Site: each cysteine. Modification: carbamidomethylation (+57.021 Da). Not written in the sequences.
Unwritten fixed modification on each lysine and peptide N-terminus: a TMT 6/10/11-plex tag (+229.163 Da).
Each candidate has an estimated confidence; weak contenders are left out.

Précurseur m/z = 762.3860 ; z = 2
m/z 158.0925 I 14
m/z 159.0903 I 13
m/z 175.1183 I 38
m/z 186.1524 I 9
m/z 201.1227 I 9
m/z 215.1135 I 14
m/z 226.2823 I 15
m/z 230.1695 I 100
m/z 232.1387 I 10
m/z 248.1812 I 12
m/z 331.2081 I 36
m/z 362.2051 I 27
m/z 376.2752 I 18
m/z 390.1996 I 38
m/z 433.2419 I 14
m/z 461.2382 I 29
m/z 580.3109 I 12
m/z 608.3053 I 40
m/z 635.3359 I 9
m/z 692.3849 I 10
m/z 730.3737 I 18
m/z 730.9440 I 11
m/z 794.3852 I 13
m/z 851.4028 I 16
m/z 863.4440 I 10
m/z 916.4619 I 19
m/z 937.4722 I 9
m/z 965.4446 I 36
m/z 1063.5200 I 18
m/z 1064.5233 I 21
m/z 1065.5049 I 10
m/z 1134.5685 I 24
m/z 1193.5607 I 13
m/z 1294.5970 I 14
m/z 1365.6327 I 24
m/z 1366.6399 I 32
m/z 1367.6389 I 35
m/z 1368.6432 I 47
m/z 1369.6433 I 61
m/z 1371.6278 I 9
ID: CAFWGNVEVGR [secure]
PTMs: only the fixed ones
Theoretical neutral mass: 1522.7554 Da
Matched intensity: 62%
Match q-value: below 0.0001
Organism: Homo sapiens
Interpreted peaks: y1-NH3+ (158.0925), immonium W (159.0903), y1+ (175.1183), y2-NH3+ (215.1135), cleaved tag (230.1695), y2+ (232.1387), y3+ (331.2081), a1+ (362.2051), b1+ (390.1996), a2+ (433.2419), b2+ (461.2382), a3+ (580.3109), b3+ (608.3053), y7+ (730.3737), b4+ (794.3852), b5+ (851.4028), y8+ (916.4619), b6+ (965.4446), y9+ (1063.5200), b7+ (1064.5233), y10+ (1134.5685), b8+ (1193.5607)

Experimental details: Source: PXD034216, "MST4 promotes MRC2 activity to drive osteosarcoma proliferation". This sample is of Homo sapiens origin. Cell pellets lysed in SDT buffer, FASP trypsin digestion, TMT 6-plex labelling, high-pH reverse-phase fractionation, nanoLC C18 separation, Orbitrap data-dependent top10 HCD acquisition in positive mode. Sample details: strain: SaOS-2; material: osteosarcoma cells; tmt mix: MST4 overexpression and empty vector control, three replicates each. Proteins were subjected to digestion with trypsin. Instrument and fragmentation method: Orbitrap Fusion, HCD.